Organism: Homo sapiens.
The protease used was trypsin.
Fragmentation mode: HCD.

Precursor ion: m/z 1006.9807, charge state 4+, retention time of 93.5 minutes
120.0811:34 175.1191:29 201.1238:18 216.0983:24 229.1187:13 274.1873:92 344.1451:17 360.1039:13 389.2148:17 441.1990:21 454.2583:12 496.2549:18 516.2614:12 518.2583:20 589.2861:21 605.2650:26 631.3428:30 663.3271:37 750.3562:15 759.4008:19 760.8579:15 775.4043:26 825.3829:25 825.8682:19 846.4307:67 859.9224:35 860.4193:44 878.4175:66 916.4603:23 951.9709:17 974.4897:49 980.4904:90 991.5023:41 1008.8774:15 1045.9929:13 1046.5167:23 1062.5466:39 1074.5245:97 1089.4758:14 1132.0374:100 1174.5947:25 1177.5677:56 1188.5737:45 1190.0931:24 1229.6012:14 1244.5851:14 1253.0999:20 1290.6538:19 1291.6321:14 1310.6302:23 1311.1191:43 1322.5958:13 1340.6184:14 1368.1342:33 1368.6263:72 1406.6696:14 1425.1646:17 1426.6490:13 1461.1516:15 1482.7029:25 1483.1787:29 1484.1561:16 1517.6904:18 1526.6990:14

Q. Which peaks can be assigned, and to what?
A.
m/z 175.1191: y1
m/z 274.1873: y2
m/z 389.2148: y3
m/z 518.2583: y4
m/z 631.3428: y5
m/z 759.4008: y6
m/z 846.4307: y7
m/z 974.4897: y8
m/z 1174.5947: y10
m/z 859.9224: y15(2+)
m/z 916.4603: y16(2+)
m/z 951.9709: y17(2+)
m/z 980.4904: y18(2+)
m/z 1074.5245: y20(2+)
m/z 1132.0374: y21(2+)
m/z 1188.5737: y22(2+)
m/z 1253.0999: y23(2+)
m/z 1310.6302: y24(2+)
m/z 1368.1342: y25(2+)
m/z 1517.6904: y28(2+)
m/z 516.2614: b4
m/z 663.3271: b5
m/z 750.3562: b6
m/z 878.4175: b7
m/z 991.5023: b8
m/z 496.2549: b8(2+)
m/z 1062.5466: b9
m/z 1177.5677: b10
m/z 589.2861: b10(2+)
m/z 1290.6538: b11
m/z 760.8579: b13(2+)
m/z 825.3829: b14(2+)
m/z 1368.6263: b25(2+)
m/z 1244.5851: y23-NH3(2+)
m/z 120.0811: b2-NH3(2+)
m/z 860.4193: b7-H2O
m/z 1461.1516: b27-NH3(2+)
m/z 201.1238: internal-SL
m/z 216.0983: internal-SQ
m/z 229.1187: internal-DL
m/z 344.1451: internal-DLD
m/z 360.1039: internal-DDE

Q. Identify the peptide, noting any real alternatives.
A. VREMFSQLADLDDELDGMGAIGRDTDSLQSQIEDVR
Reliability: very strong, 99%

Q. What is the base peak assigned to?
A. m/z 1132.0374 is labelled y21(2+), which refers to the last 21 residues (DGMGAIGRDTDSLQSQIEDVR), charge 2+.

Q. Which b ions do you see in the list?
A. b4, b5, b6, b7, b8, b9, b10, b11, b13, b14 and b25.